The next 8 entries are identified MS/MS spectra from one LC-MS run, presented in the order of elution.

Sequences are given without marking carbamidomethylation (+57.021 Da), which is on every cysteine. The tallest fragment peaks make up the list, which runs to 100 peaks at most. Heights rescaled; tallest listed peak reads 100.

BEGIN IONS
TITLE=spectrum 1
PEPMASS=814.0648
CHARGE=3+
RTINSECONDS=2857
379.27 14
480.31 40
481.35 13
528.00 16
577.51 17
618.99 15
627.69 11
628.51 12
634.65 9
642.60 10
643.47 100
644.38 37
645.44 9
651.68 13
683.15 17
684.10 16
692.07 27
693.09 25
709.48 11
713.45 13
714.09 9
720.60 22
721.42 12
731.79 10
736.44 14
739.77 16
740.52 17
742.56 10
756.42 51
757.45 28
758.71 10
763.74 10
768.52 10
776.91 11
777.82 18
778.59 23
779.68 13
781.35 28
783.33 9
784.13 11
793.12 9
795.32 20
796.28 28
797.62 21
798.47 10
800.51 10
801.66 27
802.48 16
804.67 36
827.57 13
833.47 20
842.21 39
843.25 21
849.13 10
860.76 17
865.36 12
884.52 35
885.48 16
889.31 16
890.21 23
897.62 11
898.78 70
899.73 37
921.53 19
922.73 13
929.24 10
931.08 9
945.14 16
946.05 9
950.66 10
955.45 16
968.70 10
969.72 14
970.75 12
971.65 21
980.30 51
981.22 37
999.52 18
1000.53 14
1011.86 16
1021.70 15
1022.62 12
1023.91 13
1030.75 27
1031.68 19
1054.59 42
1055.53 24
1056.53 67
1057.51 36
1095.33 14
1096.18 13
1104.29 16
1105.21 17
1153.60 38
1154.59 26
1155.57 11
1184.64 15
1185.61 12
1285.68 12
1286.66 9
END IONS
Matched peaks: 379.27 -> y3; 480.31 -> y4; 756.42 -> y6; 827.57 -> y7; 884.52 -> y8; 999.52 -> y9; 1056.53 -> y10; 1184.64 -> y11; 1285.68 -> y12; 742.56 -> y14++; 968.70 -> y18++; 955.45 -> b9; 528.00 -> b10++; 1153.60 -> b11; 577.51 -> b11++; 692.07 -> b13++; 720.60 -> b14++; 777.82 -> b15++; 842.21 -> b17++; 898.78 -> b18++; 980.30 -> b19++; 1030.75 -> b20++; 1104.29 -> b21++; 643.47 -> y12++ or y5; 1054.59 -> b10 or y20++; 481.35 -> y4 iso1; 757.45 -> y6 iso1; 885.48 -> y8 iso1; 1000.53 -> y9 iso1; 1057.51 -> y10 iso1; 1154.59 -> b11 iso1; 1185.61 -> y11 iso1; 1286.66 -> y12 iso1
Peptide candidates:
- VACGDTHTLVVTQGDGALYTFGR selected as M+2, probability 99%
Matched intensity: 47%
Cleavages seen: 14 of 22
Taxon: Chlamydomonas reinhardtii
Neutral mass: 2439.173 Da (M+2 peak)

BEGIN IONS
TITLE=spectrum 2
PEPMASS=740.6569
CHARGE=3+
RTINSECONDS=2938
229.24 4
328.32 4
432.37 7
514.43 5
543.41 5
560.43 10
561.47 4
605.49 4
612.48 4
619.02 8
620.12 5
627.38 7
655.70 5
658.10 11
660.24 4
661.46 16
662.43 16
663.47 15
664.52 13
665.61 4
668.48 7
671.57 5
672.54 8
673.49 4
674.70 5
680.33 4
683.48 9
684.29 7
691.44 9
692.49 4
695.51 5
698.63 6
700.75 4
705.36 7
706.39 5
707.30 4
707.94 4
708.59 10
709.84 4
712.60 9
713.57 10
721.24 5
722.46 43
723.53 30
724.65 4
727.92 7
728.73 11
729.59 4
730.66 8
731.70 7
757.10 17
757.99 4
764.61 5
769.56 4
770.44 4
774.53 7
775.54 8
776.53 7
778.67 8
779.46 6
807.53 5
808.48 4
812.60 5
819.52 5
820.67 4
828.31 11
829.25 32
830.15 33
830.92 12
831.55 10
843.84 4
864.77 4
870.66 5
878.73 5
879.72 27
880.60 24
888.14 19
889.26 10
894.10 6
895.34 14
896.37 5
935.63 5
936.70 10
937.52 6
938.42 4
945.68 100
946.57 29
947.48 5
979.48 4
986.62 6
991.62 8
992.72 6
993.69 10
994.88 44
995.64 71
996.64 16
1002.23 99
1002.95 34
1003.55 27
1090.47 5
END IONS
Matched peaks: 432.37 -> y4; 560.43 -> y5; 819.52 -> y7; 979.48 -> y8; 619.02 -> y10++; 683.48 -> y11++; 757.10 -> y12++; 888.14 -> y14++; 945.68 -> y15++; 1002.23 -> y16++; 691.44 -> y6 or b11-H2O++; 830.15 -> b13++ or y13++; 561.47 -> y5 iso1
Peptide candidates:
- SQLDDFFEKECQMQAADR selected as M+2, probability 95%
Matched intensity: 27%
Cleavages seen: 10 of 17
Taxon: Chlamydomonas reinhardtii
Neutral mass: 2218.949 Da (M+2 peak)

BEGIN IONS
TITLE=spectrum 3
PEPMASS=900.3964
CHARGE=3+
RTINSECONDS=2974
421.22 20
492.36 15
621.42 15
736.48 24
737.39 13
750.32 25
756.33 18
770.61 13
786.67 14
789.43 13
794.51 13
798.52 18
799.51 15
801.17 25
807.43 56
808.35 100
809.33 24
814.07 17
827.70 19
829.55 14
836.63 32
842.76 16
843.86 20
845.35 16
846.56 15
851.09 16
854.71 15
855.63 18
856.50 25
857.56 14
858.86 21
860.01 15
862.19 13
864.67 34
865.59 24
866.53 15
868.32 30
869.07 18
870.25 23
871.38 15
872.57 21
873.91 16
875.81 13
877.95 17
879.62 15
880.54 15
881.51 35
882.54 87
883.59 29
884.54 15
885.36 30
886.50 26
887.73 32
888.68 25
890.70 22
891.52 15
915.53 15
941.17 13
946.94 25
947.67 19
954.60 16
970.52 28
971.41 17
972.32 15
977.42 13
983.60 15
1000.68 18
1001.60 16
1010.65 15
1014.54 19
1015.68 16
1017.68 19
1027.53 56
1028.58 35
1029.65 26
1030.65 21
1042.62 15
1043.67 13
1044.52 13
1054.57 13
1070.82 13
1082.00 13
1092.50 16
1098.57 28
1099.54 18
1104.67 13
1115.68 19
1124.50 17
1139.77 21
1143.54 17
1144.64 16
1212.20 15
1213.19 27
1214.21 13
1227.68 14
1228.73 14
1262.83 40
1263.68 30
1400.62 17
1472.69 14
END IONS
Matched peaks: 421.22 -> y3; 492.36 -> y4; 621.42 -> y5; 750.32 -> y6; 807.43 -> y7; 970.52 -> y8; 1027.53 -> y9; 1098.57 -> y10; 1227.68 -> y11; 756.33 -> b6; 885.36 -> b7; 1014.54 -> b8; 1143.54 -> b9; 1400.62 -> b12; 736.48 -> b13++; 836.63 -> b15++; 864.67 -> b16++; 1139.77 -> b21++; 1213.19 -> b22++; 1262.83 -> b23++; 789.43 -> y7-H2O; 971.41 -> y8 iso1; 1099.54 -> y10 iso1
Peptide candidates:
- EQQQELEEEGEAAEAGYGEEAFVR selected as M+1, probability 98%
Matched intensity: 28%
Cleavages seen: 16 of 23
Taxon: Chlamydomonas reinhardtii
Neutral mass: 2698.167 Da (M+1 peak)

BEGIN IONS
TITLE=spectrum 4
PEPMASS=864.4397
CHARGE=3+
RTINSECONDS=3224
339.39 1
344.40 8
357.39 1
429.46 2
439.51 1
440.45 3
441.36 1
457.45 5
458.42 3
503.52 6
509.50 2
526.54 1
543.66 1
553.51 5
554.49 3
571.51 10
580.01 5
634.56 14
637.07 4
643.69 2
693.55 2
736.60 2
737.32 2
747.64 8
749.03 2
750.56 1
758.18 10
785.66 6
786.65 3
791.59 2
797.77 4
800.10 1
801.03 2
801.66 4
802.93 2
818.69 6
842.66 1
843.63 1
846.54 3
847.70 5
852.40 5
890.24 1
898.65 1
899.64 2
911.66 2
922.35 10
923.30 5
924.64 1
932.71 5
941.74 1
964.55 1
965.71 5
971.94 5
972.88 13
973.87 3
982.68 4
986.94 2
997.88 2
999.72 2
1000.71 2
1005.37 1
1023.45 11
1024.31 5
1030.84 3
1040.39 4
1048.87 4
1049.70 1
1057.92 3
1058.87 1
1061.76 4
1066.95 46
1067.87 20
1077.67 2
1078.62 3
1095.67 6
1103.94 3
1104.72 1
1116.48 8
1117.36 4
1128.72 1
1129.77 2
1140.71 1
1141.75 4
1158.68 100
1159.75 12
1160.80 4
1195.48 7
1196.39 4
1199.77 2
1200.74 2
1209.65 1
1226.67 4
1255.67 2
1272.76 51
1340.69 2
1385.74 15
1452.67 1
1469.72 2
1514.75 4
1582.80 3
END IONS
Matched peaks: 758.18 -> y7; 999.72 -> y9; 922.35 -> y17++; 972.88 -> y18++; 1023.45 -> y19++; 1066.95 -> y20++; 852.40 -> b17++; 1158.68 -> b23++; 571.51 -> y16-H2O+++
Peptide candidates:
- AEASVSTTLEENAAESLKDIQGAVR selected as M+2, probability 95%
Matched intensity: 36%
Cleavages seen: 8 of 24
Taxon: Chlamydomonas reinhardtii
Neutral mass: 2590.297 Da (M+2 peak)

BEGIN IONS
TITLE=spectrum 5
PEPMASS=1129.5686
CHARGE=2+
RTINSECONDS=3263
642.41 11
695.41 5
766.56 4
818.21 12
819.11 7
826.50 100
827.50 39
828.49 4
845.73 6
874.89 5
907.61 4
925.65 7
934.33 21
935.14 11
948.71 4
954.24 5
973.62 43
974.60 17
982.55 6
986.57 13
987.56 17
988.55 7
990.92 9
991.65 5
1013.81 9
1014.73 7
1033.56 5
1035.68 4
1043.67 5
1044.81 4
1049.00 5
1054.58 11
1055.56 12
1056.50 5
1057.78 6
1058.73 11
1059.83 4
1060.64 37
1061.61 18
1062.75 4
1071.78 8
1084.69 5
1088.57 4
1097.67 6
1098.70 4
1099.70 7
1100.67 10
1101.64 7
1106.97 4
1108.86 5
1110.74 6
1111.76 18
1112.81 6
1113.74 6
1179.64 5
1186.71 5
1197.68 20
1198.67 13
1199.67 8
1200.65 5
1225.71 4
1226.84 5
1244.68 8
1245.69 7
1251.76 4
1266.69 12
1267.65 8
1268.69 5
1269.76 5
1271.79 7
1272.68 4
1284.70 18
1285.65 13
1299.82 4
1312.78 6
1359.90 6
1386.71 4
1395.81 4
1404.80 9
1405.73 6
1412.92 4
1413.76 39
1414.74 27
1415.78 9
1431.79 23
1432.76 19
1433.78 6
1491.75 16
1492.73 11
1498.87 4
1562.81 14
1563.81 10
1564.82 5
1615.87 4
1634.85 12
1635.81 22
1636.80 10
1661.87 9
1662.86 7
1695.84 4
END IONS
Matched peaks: 642.41 -> y6; 826.50 -> y8; 973.62 -> y9; 1060.64 -> y10; 1244.68 -> y12; 1404.80 -> y13; 1491.75 -> y14; 1562.81 -> y15; 1661.87 -> y16; 695.41 -> b8; 766.56 -> b9; 1197.68 -> b13; 1284.70 -> b14; 1431.79 -> b15; 1615.87 -> b17; 1043.67 -> y10-NH3; 1386.71 -> y13-H2O; 1179.64 -> b13-H2O; 1266.69 -> b14-H2O; 1413.76 -> b15-H2O; 827.50 -> y8 iso1; 974.60 -> y9 iso1; 1044.81 -> y10-NH3 iso1; 1061.61 -> y10 iso1; 1198.67 -> b13 iso1; 1245.69 -> y12 iso1; 1267.65 -> b14-H2O iso1; 1285.65 -> b14 iso1; 1405.73 -> y13 iso1; 1414.74 -> b15-H2O iso1; 1432.76 -> b15 iso1; 1492.73 -> y14 iso1; 1563.81 -> y15 iso1; 1662.86 -> y16 iso1
Peptide candidates:
- AAPADAVVASCLASFPSPEGLAR selected as M+1, probability 90%
Matched intensity: 56%
Cleavages seen: 9 of 22
Taxon: Chlamydomonas reinhardtii
Neutral mass: 2257.123 Da (M+1 peak)

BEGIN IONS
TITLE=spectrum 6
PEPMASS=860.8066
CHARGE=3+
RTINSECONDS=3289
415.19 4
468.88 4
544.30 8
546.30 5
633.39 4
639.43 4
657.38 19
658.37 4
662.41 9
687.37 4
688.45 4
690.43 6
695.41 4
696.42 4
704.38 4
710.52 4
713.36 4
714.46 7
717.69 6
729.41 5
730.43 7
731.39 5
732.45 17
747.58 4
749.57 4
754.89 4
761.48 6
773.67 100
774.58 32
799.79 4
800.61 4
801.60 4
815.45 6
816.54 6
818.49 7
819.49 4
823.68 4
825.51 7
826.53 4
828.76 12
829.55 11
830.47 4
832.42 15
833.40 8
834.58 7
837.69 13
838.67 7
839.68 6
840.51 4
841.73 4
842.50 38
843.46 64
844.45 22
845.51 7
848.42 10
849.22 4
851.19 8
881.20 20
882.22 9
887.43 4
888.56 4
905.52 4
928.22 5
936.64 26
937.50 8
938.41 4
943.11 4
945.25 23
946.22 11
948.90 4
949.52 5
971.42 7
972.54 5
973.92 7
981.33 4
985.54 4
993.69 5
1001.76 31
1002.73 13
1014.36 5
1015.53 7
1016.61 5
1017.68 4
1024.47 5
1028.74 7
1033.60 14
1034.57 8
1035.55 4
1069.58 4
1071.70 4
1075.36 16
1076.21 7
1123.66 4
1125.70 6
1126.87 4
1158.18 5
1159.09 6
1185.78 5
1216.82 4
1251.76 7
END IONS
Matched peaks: 639.43 -> y5; 710.52 -> y6; 936.64 -> y8; 773.67 -> y15++; 837.69 -> y16++; 881.20 -> y17++; 945.25 -> y18++; 1001.76 -> y19++; 1075.36 -> y20++; 690.43 -> b7; 818.49 -> b8; 905.52 -> b9; 662.41 -> a7 or y19-H2O+++; 1033.60 -> b10 or y9-H2O; 819.49 -> b8 iso1; 937.50 -> y8 iso1
Peptide candidates:
- AGVTTFLQSQPPAAASDLLATHLLR selected as M+2, probability 90%
Matched intensity: 31%
Cleavages seen: 9 of 24
Taxon: Chlamydomonas reinhardtii
Neutral mass: 2579.398 Da (M+2 peak)

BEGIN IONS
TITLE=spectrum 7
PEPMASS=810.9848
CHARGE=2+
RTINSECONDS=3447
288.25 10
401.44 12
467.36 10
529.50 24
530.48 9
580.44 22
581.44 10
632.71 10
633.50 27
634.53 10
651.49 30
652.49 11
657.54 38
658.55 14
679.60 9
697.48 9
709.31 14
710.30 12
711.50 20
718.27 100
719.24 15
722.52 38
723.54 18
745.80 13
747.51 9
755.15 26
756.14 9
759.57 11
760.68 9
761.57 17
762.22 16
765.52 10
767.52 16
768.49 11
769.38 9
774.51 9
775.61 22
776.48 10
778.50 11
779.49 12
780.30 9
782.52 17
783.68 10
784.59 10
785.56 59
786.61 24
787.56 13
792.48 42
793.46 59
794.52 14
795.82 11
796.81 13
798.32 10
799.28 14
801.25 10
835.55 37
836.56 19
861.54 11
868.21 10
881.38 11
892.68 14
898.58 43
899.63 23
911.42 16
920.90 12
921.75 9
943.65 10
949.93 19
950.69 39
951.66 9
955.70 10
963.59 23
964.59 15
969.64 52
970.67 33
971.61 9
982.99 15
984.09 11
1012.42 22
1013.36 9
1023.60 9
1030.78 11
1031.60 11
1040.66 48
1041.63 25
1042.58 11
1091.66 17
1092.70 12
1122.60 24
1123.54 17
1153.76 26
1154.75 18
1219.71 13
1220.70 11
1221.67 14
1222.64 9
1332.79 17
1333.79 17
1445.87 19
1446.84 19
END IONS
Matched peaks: 288.25 -> y2; 401.44 -> y3; 529.50 -> y4; 657.54 -> y5; 785.56 -> y6; 898.58 -> y7; 969.64 -> y8; 1040.66 -> y9; 1153.76 -> y10; 718.27 -> y13++; 467.36 -> b5; 580.44 -> b6; 651.49 -> b7; 722.52 -> b8; 835.55 -> b9; 963.59 -> b10; 1091.66 -> b11; 1219.71 -> b12; 1332.79 -> b13; 1445.87 -> b14; 767.52 -> y6-H2O; 530.48 -> y4 iso1; 581.44 -> b6 iso1; 652.49 -> b7 iso1; 658.55 -> y5 iso1; 723.54 -> b8 iso1; 786.61 -> y6 iso1; 836.56 -> b9 iso1; 899.63 -> y7 iso1; 964.59 -> b10 iso1; 970.67 -> y8 iso1; 1041.63 -> y9 iso1; 1092.70 -> b11 iso1; 1154.75 -> y10 iso1; 1220.70 -> b12 iso1; 1333.79 -> b13 iso1; 1446.84 -> b14 iso1
Peptide candidates:
- GQPALLAALQQQLLR selected as M+1, probability 99%
Matched intensity: 51%
Cleavages seen: 11 of 14
Taxon: Chlamydomonas reinhardtii
Neutral mass: 1619.955 Da (M+1 peak)

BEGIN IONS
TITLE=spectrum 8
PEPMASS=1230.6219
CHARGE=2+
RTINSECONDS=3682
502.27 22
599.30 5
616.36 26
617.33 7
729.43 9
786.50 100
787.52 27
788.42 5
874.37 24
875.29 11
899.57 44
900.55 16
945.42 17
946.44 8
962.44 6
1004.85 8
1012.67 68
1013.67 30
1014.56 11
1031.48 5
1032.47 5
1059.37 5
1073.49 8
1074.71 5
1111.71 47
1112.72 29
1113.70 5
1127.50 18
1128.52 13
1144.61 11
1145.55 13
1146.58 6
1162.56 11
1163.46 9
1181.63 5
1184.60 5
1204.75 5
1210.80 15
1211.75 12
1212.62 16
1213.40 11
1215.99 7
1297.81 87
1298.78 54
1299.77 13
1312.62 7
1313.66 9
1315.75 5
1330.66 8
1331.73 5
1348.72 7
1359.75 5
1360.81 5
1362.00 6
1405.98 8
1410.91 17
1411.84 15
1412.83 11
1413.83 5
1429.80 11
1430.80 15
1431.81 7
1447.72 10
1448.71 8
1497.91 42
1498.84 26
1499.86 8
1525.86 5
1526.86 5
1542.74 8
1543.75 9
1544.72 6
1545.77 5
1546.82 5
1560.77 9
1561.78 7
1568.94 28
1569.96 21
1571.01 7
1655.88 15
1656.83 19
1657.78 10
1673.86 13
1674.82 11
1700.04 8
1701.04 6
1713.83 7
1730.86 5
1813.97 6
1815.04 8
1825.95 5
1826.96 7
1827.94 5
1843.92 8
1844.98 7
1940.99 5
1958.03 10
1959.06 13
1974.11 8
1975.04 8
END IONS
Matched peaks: 502.27 -> y4; 616.36 -> y5; 729.43 -> y6; 786.50 -> y7; 899.57 -> y8; 1012.67 -> y9; 1111.71 -> y10; 1210.80 -> y11; 1297.81 -> y12; 1410.91 -> y13; 1497.91 -> y14; 1568.94 -> y15; 1700.04 -> y16; 1813.97 -> y17; 1974.11 -> y18; 962.44 -> b8; 1162.56 -> b10; 1348.72 -> b12; 1447.72 -> b13; 1560.77 -> b14; 1673.86 -> b15; 1730.86 -> b16; 1843.92 -> b17; 1958.03 -> b18; 599.30 -> y5-NH3; 874.37 -> b7-NH3; 945.42 -> b8-NH3; 1031.48 -> b9-H2O; 1032.47 -> b9-NH3; 1144.61 -> b10-H2O; 1145.55 -> b10-NH3; 1330.66 -> b12-H2O; 1429.80 -> b13-H2O; 1542.74 -> b14-H2O; 1543.75 -> b14-NH3; 1655.88 -> b15-H2O; 1656.83 -> b15-NH3; 1713.83 -> b16-NH3; 1825.95 -> b17-H2O; 1826.96 -> b17-NH3; 1940.99 -> b18-NH3; 617.33 -> y5 iso1; 787.52 -> y7 iso1; 875.29 -> b7-NH3 iso1; 900.55 -> y8 iso1; 946.44 -> b8-NH3 iso1; 1013.67 -> y9 iso1; 1112.72 -> y10 iso1; 1146.58 -> b10-NH3 iso1; 1163.46 -> b10 iso1; 1211.75 -> y11 iso1; 1298.78 -> y12 iso1; 1411.84 -> y13 iso1; 1448.71 -> b13 iso1; 1498.84 -> y14 iso1; 1544.72 -> b14-NH3 iso1; 1561.78 -> b14 iso1; 1569.96 -> y15 iso1; 1657.78 -> b15-NH3 iso1; 1674.82 -> b15 iso1; 1701.04 -> y16 iso1; 1815.04 -> y17 iso1; 1827.94 -> b17-NH3 iso1; 1844.98 -> b17 iso1; 1959.06 -> b18 iso1; 1975.04 -> y18 iso1
Peptide candidates:
- QDEICNMASISVVLLGLNPETR selected as M+1, probability 99%
Matched intensity: 81%
Cleavages seen: 15 of 21
Neutral mass: 2459.229 Da (M+1 peak)

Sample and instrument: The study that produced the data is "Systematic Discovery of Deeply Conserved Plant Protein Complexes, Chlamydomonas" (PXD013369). organism=Chlamydomonas reinhardtii. The sample: run type: fraction series; material: whole cells; fraction: 50. Digestion: trypsin. Fragmentation type: CID. MS2 resolution: low (0.5 m/z tolerance).